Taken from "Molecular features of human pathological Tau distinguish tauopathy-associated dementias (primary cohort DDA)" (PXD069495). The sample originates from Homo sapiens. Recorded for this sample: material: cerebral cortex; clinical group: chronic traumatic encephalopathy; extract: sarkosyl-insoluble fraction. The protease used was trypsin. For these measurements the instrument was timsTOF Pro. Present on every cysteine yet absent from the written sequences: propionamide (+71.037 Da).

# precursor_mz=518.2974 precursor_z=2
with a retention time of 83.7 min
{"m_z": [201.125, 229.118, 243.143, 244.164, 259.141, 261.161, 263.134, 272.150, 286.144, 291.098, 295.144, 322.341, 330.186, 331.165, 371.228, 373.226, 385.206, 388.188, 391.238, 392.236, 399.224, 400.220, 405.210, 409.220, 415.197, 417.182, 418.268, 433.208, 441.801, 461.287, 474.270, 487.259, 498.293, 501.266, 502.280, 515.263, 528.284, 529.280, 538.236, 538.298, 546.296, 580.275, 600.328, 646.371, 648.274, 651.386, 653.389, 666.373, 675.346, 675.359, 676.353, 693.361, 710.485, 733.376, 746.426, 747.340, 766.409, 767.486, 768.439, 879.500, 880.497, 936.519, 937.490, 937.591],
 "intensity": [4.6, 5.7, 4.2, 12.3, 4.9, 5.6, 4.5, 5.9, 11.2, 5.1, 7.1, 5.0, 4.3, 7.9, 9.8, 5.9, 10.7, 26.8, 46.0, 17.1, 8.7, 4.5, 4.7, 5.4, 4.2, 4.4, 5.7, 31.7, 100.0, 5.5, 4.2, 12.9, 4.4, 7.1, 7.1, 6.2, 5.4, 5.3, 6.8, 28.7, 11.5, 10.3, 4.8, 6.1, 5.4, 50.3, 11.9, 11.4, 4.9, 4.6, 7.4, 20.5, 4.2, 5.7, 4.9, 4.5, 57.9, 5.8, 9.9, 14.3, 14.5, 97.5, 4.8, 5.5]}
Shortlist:
- VGLDLFFPK (99%)
Modifications: none | Formula: C52H78N10O12 | Theoretical neutral mass: 1034.5801 Da | Precursor error: +0.2 ppm | Intensity explained: 42% | Cleavages seen: 7 of 8 | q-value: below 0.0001 | Peptide ends: one end was not made by the enzyme
Peak annotations: 244.164 = y2, 373.226 = y3-H2O, 385.206 = b4, 391.238 = y3, 399.224 = internal GLDL, 498.293 = b5, 538.298 = y4, 651.386 = y5, 766.409 = y6, 879.500 = y7, 880.497 = y7 isotope, 936.519 = y8